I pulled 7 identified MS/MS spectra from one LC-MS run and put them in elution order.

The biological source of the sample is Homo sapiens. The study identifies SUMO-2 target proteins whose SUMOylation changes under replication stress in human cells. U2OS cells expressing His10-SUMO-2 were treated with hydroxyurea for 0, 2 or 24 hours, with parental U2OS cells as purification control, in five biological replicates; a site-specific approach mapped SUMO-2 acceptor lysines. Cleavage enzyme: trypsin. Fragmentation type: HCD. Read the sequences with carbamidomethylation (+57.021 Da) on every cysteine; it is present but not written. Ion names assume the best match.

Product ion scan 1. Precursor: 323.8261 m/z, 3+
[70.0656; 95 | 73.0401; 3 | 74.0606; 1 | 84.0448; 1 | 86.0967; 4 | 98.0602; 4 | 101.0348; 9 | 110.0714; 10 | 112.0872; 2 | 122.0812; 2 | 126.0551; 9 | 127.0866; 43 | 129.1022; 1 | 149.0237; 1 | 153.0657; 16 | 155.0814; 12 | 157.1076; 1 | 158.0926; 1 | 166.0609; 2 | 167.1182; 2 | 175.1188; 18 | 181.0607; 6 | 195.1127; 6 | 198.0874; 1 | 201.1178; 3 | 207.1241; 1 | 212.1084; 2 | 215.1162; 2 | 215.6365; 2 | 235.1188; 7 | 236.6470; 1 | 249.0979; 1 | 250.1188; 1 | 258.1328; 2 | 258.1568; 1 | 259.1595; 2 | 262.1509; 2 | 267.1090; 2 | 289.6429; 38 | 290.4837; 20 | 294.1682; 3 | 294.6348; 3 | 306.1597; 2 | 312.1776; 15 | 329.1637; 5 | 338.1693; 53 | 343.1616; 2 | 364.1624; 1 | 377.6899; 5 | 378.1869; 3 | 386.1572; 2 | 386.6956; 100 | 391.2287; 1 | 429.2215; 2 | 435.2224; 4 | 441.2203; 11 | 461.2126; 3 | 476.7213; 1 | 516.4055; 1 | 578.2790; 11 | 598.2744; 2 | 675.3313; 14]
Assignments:
y6++: 386.6956
imm. P: 70.0656
y5++: 338.1693
y4++: 289.6429
y7+++: 290.4837
y1+: 175.1188
y2+: 312.1776
y5+: 675.3313
y3+: 441.2203
y4+: 578.2790
imm. H: 110.0714
b1+: 101.0348
PH internal: 235.1188
PP internal: 195.1127
y6-H2O++: 377.6899
y5-H2O++: 329.1637
y7++: 435.2224
PPHE internal: 461.2126
a1+: 73.0401
y2-H2O+: 294.1682
y6-NH3++: 378.1869
PP-CO internal: 167.1182
PPHEH internal: 598.2744
imm. R-NH3: 112.0872
y3-H2O++: 212.1084
HE internal: 267.1090
PPPH internal: 429.2215
y6+++: 258.1328
b2+: 198.0874
imm. E-H2O: 84.0448
PHE internal: 364.1624
HE-H2O internal: 249.0979
PH-CO internal: 207.1241
y1-H2O+: 157.1076
y1-NH3+: 158.0926
Sequences that fit:
* (carb)-GPPPHEHR - 99%
Modified residues: carbamylation on the N-terminus
Intensity explained: 78%

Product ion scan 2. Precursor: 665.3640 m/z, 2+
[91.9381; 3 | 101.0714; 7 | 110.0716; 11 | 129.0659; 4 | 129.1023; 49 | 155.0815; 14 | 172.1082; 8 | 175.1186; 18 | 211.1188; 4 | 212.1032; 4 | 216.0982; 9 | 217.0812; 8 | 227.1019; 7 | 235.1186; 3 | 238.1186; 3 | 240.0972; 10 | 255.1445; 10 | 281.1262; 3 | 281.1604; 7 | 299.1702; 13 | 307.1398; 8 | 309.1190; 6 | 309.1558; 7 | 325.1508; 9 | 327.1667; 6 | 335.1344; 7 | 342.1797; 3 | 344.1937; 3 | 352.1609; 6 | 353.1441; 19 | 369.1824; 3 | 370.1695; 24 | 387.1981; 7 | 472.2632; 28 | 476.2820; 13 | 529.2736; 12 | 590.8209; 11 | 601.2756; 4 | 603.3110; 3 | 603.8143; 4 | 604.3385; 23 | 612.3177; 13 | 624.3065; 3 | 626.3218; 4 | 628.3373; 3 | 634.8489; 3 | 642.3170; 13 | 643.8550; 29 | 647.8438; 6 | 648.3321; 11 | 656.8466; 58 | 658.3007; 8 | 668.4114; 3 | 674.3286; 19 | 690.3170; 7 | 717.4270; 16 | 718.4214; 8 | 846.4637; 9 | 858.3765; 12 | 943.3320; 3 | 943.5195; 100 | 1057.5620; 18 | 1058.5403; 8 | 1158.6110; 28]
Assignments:
y8+: 943.5195
precursor-NH3++: 656.8466
y8++: 472.2632
y10+: 1158.6110
b3-NH3+: 370.1695
y5+: 604.3385
y1+: 175.1186
y9+: 1057.5620
y6+: 717.4270
y4+: 476.2820
b2-H2O+: 255.1445
y7+: 846.4637
TN internal: 216.0982
b1+: 172.1082
PE internal: 227.1019
b3+: 387.1981
imm. Q: 101.0714
NP internal: 212.1032
Sequences that fit:
* (carb)-KTNPEIQSTLR - 90%
Modified residues: carbamylation on the N-terminus
Intensity explained: 49%

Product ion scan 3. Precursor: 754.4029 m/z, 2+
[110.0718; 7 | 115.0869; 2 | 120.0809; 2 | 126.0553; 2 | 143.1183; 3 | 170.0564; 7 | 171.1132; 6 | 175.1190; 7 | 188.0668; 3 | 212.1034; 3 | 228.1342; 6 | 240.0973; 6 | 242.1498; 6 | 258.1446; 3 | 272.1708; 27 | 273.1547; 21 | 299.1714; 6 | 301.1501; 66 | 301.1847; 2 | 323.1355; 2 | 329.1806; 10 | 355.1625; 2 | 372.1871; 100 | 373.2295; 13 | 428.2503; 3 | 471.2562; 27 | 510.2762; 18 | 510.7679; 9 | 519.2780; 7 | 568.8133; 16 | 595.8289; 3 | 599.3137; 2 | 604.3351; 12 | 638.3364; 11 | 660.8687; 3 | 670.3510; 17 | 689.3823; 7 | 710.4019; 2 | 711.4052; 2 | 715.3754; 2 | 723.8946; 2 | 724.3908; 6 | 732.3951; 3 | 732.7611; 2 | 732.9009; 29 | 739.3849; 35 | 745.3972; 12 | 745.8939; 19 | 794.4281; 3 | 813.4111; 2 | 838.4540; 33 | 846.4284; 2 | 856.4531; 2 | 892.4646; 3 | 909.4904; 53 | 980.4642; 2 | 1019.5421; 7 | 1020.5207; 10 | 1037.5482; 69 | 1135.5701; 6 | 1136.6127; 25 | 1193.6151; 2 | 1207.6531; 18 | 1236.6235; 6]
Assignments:
b4+: 372.1871
y9+: 1037.5482
b3+: 301.1501
y8+: 909.4904
y6+: 739.3849
y7+: 838.4540
b5+: 471.2562
y2+: 272.1708
y10+: 1136.6127
a3+: 273.1547
precursor-NH3++: 745.8939
y11+: 1207.6531
y4+: 510.2762
b7+: 670.3510
y10++: 568.8133
precursor-H2O++: 745.3972
y11++: 604.3351
y5+: 638.3364
VTQ internal: 329.1806
y9-NH3+: 1020.5207
y9-NH3++: 510.7679
b2-H2O+: 170.0564
imm. H: 110.0718
y13++: 689.3823
y9++: 519.2780
y1+: 175.1190
y9-H2O+: 1019.5421
GLA internal: 242.1498
AVQ internal: 299.1714
GL internal: 171.1132
b12+: 1236.6235
VQ internal: 228.1342
b2+: 188.0668
y8-NH3+: 892.4646
GL-CO internal: 143.1183
y12++: 660.8687
b6+: 599.3137
Sequences that fit:
* (carb)-SGLAVQAVTQHTPR - 99%
Modified residues: carbamylation on the N-terminus
Intensity explained: 86%

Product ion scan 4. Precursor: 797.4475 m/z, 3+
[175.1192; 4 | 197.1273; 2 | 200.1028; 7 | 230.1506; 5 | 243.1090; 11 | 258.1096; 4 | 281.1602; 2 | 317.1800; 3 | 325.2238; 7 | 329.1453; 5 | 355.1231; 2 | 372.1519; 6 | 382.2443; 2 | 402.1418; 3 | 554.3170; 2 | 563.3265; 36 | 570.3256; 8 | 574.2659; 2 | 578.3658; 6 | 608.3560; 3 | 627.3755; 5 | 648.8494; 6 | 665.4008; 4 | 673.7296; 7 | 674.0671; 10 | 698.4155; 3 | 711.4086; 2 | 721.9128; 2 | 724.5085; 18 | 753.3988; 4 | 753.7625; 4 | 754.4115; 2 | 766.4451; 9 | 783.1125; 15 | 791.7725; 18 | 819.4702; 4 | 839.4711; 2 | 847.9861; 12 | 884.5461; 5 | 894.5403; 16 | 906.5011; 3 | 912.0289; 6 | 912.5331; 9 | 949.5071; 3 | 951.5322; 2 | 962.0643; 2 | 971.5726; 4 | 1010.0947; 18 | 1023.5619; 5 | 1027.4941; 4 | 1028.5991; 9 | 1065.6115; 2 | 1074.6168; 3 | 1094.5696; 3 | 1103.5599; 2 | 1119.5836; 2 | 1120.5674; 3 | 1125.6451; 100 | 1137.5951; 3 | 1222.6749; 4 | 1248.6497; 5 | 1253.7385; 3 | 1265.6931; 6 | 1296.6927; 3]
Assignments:
y10+: 1125.6451
y10++: 563.3265
y6+: 724.5085
precursor-NH3+++: 791.7725
y19++: 1010.0947
y16++: 847.9861
b2+: 243.1090
y19+++ 13C: 674.0671
y9+: 1028.5991
y17++ 13C: 912.5331
PVK internal: 325.2238
y19+++: 673.7296
b12+: 1265.6931
PVKGPV internal: 578.3658
b3+: 372.1519
y17++: 912.0289
y11++: 627.3755
y7+: 884.5461
b12-NH3+: 1248.6497
TK internal: 230.1506
y1+: 175.1192
QE internal: 258.1096
y8+: 971.5726
y15++: 819.4702
b11-NH3+: 1120.5674
y20++: 1074.6168
PGSC internal: 402.1418
y11+: 1253.7385
STK internal: 317.1800
b11+: 1137.5951
b9+: 949.5071
y10-H2O++: 554.3170
y16-NH3++: 839.4711
y20-H2O++: 1065.6115
b11-H2O+: 1119.5836
PVKG internal: 382.2443
PV internal: 197.1273
b3-NH3+: 355.1231
Sequences that fit:
* (carb)-AQEPVKGPVSTKPGSCPIILIR - 99%
Modified residues: carbamylation on the N-terminus
Intensity explained: 74%

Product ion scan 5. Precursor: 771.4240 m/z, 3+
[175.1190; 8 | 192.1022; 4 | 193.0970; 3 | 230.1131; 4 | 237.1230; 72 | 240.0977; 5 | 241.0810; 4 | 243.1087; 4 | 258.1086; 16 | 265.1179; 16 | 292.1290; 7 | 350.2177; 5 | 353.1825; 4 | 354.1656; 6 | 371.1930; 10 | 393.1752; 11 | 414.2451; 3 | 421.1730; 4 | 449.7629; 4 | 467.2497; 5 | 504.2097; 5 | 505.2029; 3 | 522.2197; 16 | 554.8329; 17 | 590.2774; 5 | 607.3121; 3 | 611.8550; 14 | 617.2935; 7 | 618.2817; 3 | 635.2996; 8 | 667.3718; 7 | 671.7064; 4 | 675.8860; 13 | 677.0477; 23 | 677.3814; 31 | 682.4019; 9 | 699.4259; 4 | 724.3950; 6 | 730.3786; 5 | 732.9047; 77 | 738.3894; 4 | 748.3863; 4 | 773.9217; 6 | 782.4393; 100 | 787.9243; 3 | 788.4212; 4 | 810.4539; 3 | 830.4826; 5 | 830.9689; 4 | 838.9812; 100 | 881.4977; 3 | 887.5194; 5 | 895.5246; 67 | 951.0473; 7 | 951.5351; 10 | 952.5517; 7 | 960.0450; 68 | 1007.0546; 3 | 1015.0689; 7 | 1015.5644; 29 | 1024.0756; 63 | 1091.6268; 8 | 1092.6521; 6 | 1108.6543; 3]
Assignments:
y15++: 838.9812
y14++: 782.4393
y13++: 732.9047
a2+: 237.1230
y17++: 960.0450
y16++: 895.5246
y18++: 1024.0756
y18-NH3++: 1015.5644
y10++: 554.8329
b4+: 522.2197
b2+: 265.1179
QE internal: 258.1086
y11++: 611.8550
y12++: 675.8860
b3+: 393.1752
y17-NH3++: 951.5351
QEL internal: 371.1930
y6-NH3+: 682.4019
y10-NH3+: 1091.6268
b5+: 635.2996
y1+: 175.1190
y17-H2O++: 951.0473
YQ internal: 292.1290
y12-NH3++: 667.3718
y18-H2O++: 1015.0689
b5-H2O+: 617.2935
y13-NH3++: 724.3950
y14-NH3++: 773.9217
b4-H2O+: 504.2097
b6-H2O+: 730.3786
y6++: 350.2177
QE-H2O internal: 240.0977
QE-CO internal: 230.1131
y6+: 699.4259
b6+: 748.3863
NQ internal: 243.1087
QEL-H2O internal: 353.1825
y8++: 449.7629
YQE internal: 421.1730
a5+: 607.3121
b5-NH3+: 618.2817
y8-NH3+: 881.4977
y10+: 1108.6543
y7-NH3+: 810.4539
y7++: 414.2451
Sequences that fit:
* TYQELLVNQNPIAQPLASRR selected as M+1 - 90%
Modified residues: none
Intensity explained: 87%

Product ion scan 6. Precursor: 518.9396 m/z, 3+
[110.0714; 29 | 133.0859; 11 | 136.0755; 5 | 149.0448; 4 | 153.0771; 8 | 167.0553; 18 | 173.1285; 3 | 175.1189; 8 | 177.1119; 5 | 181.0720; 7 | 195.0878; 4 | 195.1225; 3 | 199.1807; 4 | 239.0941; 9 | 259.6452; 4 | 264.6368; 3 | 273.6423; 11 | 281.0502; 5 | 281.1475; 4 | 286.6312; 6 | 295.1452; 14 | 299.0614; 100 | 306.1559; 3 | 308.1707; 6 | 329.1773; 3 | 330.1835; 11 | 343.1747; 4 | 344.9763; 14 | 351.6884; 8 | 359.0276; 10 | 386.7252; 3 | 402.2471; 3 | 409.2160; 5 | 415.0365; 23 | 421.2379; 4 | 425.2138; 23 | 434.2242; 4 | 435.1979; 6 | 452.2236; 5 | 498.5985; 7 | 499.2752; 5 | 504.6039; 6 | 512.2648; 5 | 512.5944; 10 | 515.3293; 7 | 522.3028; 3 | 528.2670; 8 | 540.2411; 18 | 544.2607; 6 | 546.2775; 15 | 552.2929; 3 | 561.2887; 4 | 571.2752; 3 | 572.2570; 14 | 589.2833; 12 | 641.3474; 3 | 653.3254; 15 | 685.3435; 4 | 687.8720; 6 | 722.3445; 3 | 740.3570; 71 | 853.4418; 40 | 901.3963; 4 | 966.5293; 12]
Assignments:
y6+: 740.3570
y7+: 853.4418
imm. H: 110.0714
y3+: 425.2138
y4+: 540.2411
y5+: 653.3254
b5++: 295.1452
y8+: 966.5293
b5+: 589.2833
b6++: 351.6884
y1+: 175.1189
a1+: 153.0771
b1+: 181.0720
y12++: 687.8720
LGH internal: 308.1707
b4+: 452.2236
imm. Y: 136.0755
TLGH internal: 409.2160
GH internal: 195.0878
a5+: 561.2887
y9++: 552.2929
b5-H2O+: 571.2752
y6-H2O+: 722.3445
Sequences that fit:
* (carb)-HTLGHLLSLDSYR - 99%
Modified residues: carbamylation on the N-terminus
Intensity explained: 45%

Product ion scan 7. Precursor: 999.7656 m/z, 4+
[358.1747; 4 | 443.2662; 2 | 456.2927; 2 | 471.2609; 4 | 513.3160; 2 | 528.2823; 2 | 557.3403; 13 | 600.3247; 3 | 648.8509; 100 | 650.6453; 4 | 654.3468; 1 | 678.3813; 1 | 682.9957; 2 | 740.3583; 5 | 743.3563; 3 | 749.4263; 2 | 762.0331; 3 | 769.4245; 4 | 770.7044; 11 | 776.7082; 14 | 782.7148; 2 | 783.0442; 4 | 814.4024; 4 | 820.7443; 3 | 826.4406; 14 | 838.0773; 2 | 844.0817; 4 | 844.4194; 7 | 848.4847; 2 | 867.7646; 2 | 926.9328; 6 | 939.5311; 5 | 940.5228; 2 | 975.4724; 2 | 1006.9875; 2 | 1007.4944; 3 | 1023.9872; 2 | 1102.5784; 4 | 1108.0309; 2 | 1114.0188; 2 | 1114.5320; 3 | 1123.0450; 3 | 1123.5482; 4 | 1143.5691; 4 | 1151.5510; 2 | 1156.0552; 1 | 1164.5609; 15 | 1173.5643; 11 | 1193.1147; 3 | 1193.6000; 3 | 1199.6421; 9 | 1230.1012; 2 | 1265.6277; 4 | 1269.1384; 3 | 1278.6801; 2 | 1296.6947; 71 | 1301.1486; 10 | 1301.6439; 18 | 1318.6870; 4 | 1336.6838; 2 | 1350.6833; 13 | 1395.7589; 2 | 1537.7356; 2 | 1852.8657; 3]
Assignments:
y12++: 648.8509
y12+: 1296.6947
b25++ 13C: 1301.6439
b22-H2O++: 1164.5609
y8+: 826.4406
y5+: 557.3403
b26++: 1350.6833
b22++: 1173.5643
b25++: 1301.1486
y11+: 1199.6421
b24+++ 13C: 844.4194
b17++: 926.9328
y9+: 939.5311
y7+: 769.4245
PPYI internal: 471.2609
b18+++: 650.6453
y10+: 1102.5784
b24++: 1265.6277
PPY internal: 358.1747
b21++ 13C: 1123.5482
b22+++ 13C: 783.0442
b24+++: 844.0817
b17+: 1852.8657
b21-NH3++: 1114.5320
y11++: 600.3247
b21++: 1123.0450
b22+++: 782.7148
y12-H2O+: 1278.6801
b18++: 975.4724
b19+++: 682.9957
b23++: 1230.1012
y4+: 456.2927
b25+++: 867.7646
b19++: 1023.9872
y13+: 1395.7589
PPYIG internal: 528.2823
b6+: 654.3468
Sequences that fit:
* LSDPQLSGPGHM(ox)RPSFEPPPTTIAAVPPYIGPDTPALR - 90%
Modified residues: oxidation on M12
Intensity explained: 81%